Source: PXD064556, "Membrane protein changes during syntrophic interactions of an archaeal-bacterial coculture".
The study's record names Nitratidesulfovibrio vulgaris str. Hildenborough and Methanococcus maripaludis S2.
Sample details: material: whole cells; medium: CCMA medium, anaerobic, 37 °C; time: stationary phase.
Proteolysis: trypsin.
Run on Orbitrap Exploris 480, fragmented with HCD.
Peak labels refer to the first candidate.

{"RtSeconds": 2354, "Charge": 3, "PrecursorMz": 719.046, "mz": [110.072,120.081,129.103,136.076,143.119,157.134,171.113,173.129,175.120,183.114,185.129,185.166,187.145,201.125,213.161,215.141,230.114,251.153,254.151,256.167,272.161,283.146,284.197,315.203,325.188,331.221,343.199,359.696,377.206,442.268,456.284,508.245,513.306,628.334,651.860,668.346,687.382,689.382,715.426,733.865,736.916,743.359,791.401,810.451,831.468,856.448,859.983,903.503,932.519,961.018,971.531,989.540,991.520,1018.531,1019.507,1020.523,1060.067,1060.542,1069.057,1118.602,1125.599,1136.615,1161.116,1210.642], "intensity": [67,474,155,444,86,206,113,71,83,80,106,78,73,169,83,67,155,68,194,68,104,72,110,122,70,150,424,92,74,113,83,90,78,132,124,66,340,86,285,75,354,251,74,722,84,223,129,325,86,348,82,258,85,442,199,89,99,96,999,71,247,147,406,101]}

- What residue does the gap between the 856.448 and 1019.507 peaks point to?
  Measured gap 163.059 versus residue mass 163.063: a match to tyrosine (Y).

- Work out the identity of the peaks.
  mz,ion
120.081,imm(F)
129.103,y1-H2O
136.076,imm(Y)
201.125,a2
254.151,int GTL-H2O
272.161,int GTL
359.696,y6++
377.206,y3
508.245,y4
743.359,b6
831.468,y7
856.448,b7
932.519,y8
971.531,y9-H2O
989.540,y9
991.520,a8
1019.507,b8
1118.602,y10-H2O
1136.615,y10

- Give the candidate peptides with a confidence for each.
  DIKEQEIYFGTLPLMTEK
Certainty: 0.99

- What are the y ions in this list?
  y3, y4, y6, y7, y8, y9 and y10.

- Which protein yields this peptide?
  DNA-directed RNA polymerase subunit beta (rpoB, Q727C7, Nitratidesulfovibrio vulgaris), residues 114 to 131.